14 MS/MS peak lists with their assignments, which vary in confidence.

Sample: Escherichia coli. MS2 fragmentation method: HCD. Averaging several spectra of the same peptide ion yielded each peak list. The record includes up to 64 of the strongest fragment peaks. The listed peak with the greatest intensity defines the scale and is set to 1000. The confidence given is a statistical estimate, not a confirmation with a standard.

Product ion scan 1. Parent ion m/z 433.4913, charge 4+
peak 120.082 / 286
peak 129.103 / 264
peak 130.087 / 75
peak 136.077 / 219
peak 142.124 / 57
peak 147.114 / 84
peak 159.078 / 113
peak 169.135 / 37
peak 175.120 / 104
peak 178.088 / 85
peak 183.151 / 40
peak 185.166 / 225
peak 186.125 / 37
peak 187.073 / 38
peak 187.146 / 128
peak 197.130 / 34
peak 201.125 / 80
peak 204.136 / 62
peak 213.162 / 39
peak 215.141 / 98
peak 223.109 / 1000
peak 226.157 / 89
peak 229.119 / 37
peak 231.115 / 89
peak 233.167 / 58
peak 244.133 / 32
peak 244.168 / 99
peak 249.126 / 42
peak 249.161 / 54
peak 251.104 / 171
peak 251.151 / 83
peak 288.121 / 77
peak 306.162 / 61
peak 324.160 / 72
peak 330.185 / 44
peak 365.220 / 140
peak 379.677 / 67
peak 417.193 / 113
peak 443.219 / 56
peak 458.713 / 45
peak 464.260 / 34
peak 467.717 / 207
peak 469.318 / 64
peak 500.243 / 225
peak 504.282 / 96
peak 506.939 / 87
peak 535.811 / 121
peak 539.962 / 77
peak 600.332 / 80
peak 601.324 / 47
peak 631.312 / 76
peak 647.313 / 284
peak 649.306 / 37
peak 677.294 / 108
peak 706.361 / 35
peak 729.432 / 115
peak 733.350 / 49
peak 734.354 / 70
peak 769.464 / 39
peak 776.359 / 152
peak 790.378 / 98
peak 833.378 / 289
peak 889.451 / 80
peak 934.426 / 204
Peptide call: LVEFRDELPKSNVGK (0.99)
Ion assignments:
147.114 → y1
204.136 → y2
504.282 → y5
729.432 → y7
365.220 → y7^2+
506.939 → y13^3+
539.962 → y14^3+
213.162 → b2
889.451 → b7
129.103 → y1-18
130.087 → y1-17
186.125 → y2-18
244.133 → y5-17^2+
185.166 → a2
120.082 → immonium F

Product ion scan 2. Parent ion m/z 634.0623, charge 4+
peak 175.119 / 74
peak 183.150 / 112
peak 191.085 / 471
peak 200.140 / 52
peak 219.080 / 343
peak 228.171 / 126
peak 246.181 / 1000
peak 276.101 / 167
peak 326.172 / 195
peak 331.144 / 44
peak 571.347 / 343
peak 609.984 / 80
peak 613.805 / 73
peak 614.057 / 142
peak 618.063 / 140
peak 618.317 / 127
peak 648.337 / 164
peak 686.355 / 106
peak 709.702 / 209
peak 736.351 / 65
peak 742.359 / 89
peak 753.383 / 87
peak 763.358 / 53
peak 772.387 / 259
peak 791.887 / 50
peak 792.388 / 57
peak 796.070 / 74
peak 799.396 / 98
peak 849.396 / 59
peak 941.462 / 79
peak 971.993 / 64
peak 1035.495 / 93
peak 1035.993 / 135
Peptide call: M[Oxidation]AGMAIDGKDKGEAENEAKPIDVK (0.85)
Ion assignments:
246.181 → y2
571.347 → y5
609.984 → y17^3+
971.993 → y18^2+
648.337 → y18^3+
709.702 → y20^3+
753.383 → y21^3+
772.387 → y22^3+
796.070 → y23^3+
219.080 → b2
276.101 → b3
763.358 → b22^3+
228.171 → y2-18
191.085 → a2
618.063 → precursor-64^4+
200.140 → int AK
326.172 → int PID
331.144 → int AGMA
618.317 → precursor-64^4+ isotope

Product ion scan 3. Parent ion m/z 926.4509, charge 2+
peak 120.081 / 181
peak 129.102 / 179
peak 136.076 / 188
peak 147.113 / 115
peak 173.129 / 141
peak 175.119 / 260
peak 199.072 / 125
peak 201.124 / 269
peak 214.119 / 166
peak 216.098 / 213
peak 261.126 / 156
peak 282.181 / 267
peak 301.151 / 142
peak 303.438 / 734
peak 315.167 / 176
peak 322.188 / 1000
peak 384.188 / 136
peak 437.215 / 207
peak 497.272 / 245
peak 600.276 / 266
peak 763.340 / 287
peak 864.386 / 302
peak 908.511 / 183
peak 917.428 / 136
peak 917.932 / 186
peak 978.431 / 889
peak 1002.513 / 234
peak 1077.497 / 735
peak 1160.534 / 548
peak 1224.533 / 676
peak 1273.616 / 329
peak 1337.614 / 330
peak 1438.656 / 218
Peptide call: LSVNTLM[Oxidation]VNTYYDFR (0.99)
Ion assignments:
175.119 → y1
322.188 → y2
437.215 → y3
600.276 → y4
763.340 → y5
864.386 → y6
978.431 → y7
1077.497 → y8
1224.533 → y9
1337.614 → y10
1438.656 → y11
201.124 → b2
1160.534 → y9-64
1273.616 → y10-64
282.181 → b3-18
497.272 → b5-18
173.129 → a2
917.932 → precursor-17^2+
214.119 → int VN
216.098 → int NT
261.126 → int LM[Oxidation]
301.151 → int SVN
315.167 → int VNT
120.081 → immonium F
136.076 → immonium Y

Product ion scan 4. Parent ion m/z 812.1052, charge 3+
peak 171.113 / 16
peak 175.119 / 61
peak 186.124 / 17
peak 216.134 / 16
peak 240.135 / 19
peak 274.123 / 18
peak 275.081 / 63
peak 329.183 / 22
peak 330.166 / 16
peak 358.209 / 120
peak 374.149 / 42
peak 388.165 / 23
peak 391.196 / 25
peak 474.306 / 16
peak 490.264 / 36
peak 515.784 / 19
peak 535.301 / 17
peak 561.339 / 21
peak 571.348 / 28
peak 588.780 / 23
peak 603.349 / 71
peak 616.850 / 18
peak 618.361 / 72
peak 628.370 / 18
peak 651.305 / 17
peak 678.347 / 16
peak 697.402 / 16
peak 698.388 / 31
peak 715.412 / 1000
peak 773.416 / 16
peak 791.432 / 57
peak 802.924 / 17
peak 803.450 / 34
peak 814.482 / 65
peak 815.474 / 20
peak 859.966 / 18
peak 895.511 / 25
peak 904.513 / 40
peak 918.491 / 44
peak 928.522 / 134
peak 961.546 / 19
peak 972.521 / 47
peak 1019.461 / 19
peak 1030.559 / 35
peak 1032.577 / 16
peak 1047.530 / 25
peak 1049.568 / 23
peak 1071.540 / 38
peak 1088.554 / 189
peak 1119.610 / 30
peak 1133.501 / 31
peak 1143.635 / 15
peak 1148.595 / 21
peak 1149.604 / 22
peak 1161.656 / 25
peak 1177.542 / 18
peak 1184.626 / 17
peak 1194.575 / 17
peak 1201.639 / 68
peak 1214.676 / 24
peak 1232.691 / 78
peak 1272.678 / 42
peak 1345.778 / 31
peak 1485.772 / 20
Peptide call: LSKELGYLGSLAIC[Carbamidomethyl]N[Deamidated]VPGSSLVR (0.99)
Ion assignments:
175.119 → y1
474.306 → y4
561.339 → y5
618.361 → y6
715.412 → y7
358.209 → y7^2+
814.482 → y8
571.348 → b5
628.370 → b6
791.432 → b7
904.513 → b8
961.546 → b9
1161.656 → b11
1232.691 → b12
616.850 → b12^2+
1345.778 → b13
697.402 → y7-18
698.388 → y7-17
1071.540 → y10-18
1184.626 → y11-18
773.416 → b7-18
1030.559 → b10-18
515.784 → b10-18^2+
1143.635 → b11-18
1214.676 → b12-18
171.113 → int LG
216.134 → int SK
274.123 → int IC[Carbamidomethyl]
329.183 → int GSLA
391.196 → int GYLG
815.474 → y8 isotope

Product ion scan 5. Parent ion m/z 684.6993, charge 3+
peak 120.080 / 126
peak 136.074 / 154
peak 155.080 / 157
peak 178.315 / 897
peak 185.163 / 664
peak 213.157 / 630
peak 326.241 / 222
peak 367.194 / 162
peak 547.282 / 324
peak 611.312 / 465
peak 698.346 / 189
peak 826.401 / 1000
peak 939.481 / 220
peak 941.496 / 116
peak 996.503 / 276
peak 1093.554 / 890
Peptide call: LVIATGGLSM[Oxidation]PGLGASPFGYK (0.90)
Ion assignments:
367.194 → y3
611.312 → y5
698.346 → y6
826.401 → y8
939.481 → y9
996.503 → y10
1093.554 → y11
547.282 → y11^2+
213.157 → b2
326.241 → b3
941.496 → b10-18
185.163 → a2
155.080 → int PG
120.080 → immonium F
136.074 → immonium Y

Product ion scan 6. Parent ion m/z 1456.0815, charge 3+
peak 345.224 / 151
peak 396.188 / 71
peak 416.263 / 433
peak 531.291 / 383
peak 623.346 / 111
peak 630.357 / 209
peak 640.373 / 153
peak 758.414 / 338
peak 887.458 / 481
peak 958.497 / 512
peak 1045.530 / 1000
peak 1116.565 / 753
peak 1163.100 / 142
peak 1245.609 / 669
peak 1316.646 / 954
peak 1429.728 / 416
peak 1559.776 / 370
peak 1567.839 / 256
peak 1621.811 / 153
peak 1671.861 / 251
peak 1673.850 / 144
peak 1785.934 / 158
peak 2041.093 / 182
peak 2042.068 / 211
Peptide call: LLINGELVSGEGEKQPVYN[Deamidated]PATGDVLLEIAEASAEQVN[Deamidated]AAVR (0.85)
Ion assignments:
345.224 → y3
416.263 → y4
531.291 → y5
630.357 → y6
758.414 → y7
887.458 → y8
958.497 → y9
1045.530 → y10
1116.565 → y11
1245.609 → y12
1316.646 → y13
1429.728 → y14
1671.861 → y16
1163.100 → y23^2+
640.373 → b6
1567.839 → b15
2042.068 → b19
623.346 → b6-17

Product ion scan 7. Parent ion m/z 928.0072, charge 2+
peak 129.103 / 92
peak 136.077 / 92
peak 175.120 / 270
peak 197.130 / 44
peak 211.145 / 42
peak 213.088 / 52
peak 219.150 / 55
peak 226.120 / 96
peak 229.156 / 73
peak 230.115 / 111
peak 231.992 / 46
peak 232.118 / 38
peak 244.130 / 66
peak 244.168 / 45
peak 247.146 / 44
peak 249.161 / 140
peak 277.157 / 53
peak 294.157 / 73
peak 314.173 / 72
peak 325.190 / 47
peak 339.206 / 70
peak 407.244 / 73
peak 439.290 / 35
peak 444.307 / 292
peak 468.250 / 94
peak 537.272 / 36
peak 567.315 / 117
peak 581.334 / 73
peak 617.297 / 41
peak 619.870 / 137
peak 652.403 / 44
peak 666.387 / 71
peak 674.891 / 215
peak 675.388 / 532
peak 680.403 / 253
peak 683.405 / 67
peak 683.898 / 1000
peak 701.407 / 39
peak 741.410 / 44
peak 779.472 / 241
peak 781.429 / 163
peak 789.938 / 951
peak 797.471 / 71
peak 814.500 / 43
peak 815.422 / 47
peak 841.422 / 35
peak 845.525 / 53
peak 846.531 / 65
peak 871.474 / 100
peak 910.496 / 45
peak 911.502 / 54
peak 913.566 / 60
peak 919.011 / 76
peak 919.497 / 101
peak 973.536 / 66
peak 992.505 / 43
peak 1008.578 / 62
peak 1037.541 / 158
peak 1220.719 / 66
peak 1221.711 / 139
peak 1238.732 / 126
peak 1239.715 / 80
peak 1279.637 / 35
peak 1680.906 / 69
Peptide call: LYPDQPVEVLAADLRR (0.99)
Ion assignments:
175.120 → y1
444.307 → y3
701.407 → y6
814.500 → y7
913.566 → y8
1238.732 → y11
619.870 → y11^2+
683.898 → y12^2+
741.410 → y13^2+
789.938 → y14^2+
871.474 → y15^2+
277.157 → b2
617.297 → b5
1680.906 → b15
683.405 → y6-18
797.471 → y7-17
1220.719 → y11-18
1221.711 → y11-17
674.891 → y12-18^2+
675.388 → y12-17^2+
781.429 → y14-17^2+
249.161 → a2
919.011 → precursor-18^2+
919.497 → precursor-17^2+
197.130 → int PV
213.088 → int PD
226.120 → int QP
325.190 → int QPV
537.272 → int PDQPV
136.077 → immonium Y
1239.715 → y11 isotope

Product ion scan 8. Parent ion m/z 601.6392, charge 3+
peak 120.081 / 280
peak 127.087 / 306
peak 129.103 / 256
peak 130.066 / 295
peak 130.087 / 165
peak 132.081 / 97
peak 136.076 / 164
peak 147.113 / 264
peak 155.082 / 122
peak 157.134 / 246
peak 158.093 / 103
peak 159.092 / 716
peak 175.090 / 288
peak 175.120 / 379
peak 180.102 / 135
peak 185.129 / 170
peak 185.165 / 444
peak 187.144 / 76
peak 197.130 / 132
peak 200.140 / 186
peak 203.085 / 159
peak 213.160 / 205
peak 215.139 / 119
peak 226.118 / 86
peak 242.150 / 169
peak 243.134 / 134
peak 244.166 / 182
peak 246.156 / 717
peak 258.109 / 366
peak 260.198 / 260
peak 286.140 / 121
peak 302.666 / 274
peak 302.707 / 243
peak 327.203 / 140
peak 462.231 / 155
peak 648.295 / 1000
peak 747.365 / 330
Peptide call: LVNLGGTASGWVGETDAR (0.90)
Ion assignments:
175.120 → y1
246.156 → y2
462.231 → y4
648.295 → y6
747.365 → y7
213.160 → b2
327.203 → b3
158.093 → y1-17
185.165 → a2
286.140 → int VGE
159.092 → immonium W

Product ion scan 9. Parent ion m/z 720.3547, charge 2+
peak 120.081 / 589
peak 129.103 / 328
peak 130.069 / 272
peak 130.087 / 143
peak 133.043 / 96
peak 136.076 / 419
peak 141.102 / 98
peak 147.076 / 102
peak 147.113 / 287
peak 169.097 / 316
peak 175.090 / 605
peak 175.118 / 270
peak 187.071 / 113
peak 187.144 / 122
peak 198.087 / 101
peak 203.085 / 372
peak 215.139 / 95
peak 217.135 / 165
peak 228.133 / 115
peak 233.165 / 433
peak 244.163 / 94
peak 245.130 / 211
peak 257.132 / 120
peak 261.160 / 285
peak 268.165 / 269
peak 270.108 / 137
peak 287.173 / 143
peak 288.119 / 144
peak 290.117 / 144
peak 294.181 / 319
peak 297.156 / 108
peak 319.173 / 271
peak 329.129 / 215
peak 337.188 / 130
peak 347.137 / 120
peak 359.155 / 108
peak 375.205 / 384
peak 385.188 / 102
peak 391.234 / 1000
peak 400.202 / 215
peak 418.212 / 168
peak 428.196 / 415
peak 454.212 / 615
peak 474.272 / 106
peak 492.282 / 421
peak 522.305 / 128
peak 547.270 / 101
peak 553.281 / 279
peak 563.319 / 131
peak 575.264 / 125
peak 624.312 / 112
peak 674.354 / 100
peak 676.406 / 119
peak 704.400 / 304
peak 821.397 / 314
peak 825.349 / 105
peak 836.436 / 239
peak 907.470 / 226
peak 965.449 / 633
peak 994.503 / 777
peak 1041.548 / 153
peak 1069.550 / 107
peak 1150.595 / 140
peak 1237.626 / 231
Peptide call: MASGVSAC[Carbamidomethyl]LATPFK (0.99)
Ion assignments:
147.113 → y1
294.181 → y2
391.234 → y3
492.282 → y4
563.319 → y5
676.406 → y6
836.436 → y7
907.470 → y8
994.503 → y9
1150.595 → y11
1237.626 → y12
203.085 → b2
290.117 → b3
347.137 → b4
129.103 → y1-18
130.087 → y1-17
474.272 → y4-18
329.129 → b4-18
428.196 → b5-18
175.090 → a2
217.135 → int PF-28
245.130 → int PF
120.081 → immonium F
133.043 → immonium C(cam)

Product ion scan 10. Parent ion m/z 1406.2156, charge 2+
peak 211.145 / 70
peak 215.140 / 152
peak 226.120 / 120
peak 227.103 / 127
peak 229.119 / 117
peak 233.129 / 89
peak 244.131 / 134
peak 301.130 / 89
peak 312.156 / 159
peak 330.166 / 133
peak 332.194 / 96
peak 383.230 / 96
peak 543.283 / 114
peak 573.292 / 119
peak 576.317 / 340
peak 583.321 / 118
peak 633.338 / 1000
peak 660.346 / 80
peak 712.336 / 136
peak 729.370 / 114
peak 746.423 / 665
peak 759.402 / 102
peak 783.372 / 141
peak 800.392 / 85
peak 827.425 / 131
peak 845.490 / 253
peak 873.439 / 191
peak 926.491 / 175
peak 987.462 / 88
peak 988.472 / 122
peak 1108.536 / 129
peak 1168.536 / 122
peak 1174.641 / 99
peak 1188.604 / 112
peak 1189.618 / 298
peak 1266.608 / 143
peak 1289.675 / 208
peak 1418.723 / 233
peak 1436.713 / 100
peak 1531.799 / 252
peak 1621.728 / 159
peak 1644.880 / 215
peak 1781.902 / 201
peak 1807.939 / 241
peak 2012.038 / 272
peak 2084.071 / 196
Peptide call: LTDVNWAGFYLLEDDTLVLGPFQGK (0.99)
Ion assignments:
332.194 → y3
576.317 → y5
633.338 → y6
746.423 → y7
845.490 → y8
1174.641 → y11
1289.675 → y12
1418.723 → y13
1531.799 → y14
1644.880 → y15
1807.939 → y16
2012.038 → y18
215.140 → b2
330.166 → b3
543.283 → b5
729.370 → b6
800.392 → b7
312.156 → b3-18
712.336 → b6-17
783.372 → b7-17
987.462 → b9-17
301.130 → int NW

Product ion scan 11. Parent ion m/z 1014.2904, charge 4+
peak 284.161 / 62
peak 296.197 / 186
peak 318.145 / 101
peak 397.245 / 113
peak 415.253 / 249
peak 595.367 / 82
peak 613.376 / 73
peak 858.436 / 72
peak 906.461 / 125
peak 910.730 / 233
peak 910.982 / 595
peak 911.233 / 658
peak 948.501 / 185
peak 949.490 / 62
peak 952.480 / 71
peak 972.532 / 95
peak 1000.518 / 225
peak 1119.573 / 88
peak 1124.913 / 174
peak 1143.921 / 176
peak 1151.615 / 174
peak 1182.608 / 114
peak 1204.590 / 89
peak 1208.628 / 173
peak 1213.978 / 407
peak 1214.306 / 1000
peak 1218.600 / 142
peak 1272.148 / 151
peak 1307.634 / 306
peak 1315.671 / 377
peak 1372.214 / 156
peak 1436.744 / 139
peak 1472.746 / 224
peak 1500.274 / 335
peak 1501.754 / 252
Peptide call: LSITPLGPYIGAQISGADLTRPLSDNQFEQLYHAVLR (0.60)
Ion assignments:
595.367 → y5
1272.148 → y22^2+
1315.671 → y23^2+
1372.214 → y24^2+
1500.274 → y27^2+
1000.518 → y27^3+
1124.913 → y30^3+
1143.921 → y31^3+
1213.978 → y33^3+
415.253 → b4
296.197 → b3-18
397.245 → b4-18
318.145 → int GPY
1214.306 → y33^3+ isotope

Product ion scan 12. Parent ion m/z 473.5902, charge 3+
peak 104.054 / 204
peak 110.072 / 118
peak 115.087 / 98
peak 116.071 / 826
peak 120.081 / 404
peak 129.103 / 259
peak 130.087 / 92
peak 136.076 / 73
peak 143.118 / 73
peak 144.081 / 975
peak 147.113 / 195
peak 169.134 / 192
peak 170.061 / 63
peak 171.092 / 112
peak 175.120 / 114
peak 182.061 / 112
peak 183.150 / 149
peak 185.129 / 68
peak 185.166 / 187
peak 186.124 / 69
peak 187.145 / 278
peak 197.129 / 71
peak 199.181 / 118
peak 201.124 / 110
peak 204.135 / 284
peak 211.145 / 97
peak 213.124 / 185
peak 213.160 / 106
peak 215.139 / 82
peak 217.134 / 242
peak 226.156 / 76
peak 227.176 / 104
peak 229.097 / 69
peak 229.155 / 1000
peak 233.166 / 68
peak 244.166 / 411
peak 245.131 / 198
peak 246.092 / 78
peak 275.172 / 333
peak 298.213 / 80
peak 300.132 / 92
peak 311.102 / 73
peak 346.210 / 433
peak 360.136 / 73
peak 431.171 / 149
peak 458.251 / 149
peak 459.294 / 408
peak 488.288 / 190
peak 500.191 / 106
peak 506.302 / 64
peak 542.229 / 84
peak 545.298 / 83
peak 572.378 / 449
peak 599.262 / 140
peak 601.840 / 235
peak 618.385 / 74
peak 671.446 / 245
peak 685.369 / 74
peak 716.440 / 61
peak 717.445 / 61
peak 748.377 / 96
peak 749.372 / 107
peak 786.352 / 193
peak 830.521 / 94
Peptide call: LN[Deamidated]N[Deamidated]AM[Oxidation]SVVILAAGK (0.99)
Ion assignments:
147.113 → y1
204.135 → y2
275.172 → y3
346.210 → y4
459.294 → y5
572.378 → y6
671.446 → y7
129.103 → y1-18
130.087 → y1-17
186.124 → y2-18
201.124 → a2
298.213 → int ILA
104.054 → immonium M

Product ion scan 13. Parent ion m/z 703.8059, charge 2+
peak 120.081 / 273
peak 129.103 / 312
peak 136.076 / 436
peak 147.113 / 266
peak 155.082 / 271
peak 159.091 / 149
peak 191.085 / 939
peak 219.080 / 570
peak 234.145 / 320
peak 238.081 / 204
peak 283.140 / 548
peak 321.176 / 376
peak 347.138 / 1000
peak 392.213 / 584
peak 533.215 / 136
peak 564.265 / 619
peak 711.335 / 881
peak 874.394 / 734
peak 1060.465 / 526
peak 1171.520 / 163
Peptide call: M[Oxidation]AQWYFGDASSK (0.99)
Ion assignments:
147.113 → y1
234.145 → y2
321.176 → y3
392.213 → y4
564.265 → y6
711.335 → y7
874.394 → y8
1060.465 → y9
219.080 → b2
347.138 → b3
533.215 → b4
129.103 → y1-18
1171.520 → y10-17
155.082 → b2-64
283.140 → b3-64
191.085 → a2
120.081 → immonium F
136.076 → immonium Y
159.091 → immonium W

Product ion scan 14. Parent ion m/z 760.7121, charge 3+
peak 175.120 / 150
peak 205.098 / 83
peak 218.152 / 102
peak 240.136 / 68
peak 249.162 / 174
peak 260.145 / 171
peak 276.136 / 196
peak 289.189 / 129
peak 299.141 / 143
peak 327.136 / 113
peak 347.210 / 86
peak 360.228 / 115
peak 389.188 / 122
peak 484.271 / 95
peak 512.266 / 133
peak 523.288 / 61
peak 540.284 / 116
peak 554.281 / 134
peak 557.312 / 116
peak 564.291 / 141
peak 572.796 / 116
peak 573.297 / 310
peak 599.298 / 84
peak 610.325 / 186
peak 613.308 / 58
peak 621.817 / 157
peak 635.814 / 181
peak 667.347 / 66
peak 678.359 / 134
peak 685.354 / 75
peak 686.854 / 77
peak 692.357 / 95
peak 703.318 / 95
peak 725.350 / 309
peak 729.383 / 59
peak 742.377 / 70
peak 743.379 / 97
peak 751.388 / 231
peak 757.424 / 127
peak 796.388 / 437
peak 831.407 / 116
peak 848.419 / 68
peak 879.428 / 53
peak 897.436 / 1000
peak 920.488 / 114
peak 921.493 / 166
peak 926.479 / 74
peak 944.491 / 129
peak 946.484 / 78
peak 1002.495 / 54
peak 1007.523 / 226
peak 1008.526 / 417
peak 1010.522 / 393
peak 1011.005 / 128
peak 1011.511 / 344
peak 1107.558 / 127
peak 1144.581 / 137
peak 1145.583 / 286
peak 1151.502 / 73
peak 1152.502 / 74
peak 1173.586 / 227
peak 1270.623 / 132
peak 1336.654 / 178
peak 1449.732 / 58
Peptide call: MKEGQEKIYYITADSYAAAK (0.99)
Ion assignments:
218.152 → y2
289.189 → y3
360.228 → y4
523.288 → y5
610.325 → y6
725.350 → y7
796.388 → y8
897.436 → y9
1010.522 → y10
1173.586 → y11
1336.654 → y12
1449.732 → y13
946.484 → y17^2+
1011.005 → y18^2+
260.145 → b2
389.188 → b3
703.318 → b6
831.407 → b7
944.491 → b8
1107.558 → b9
554.281 → b9^2+
1270.623 → b10
635.814 → b10^2+
692.357 → b11^2+
879.428 → b15^2+
1002.495 → y18-17^2+
926.479 → b8-18
299.141 → int YY-28
327.136 → int YY
1011.511 → y10 isotope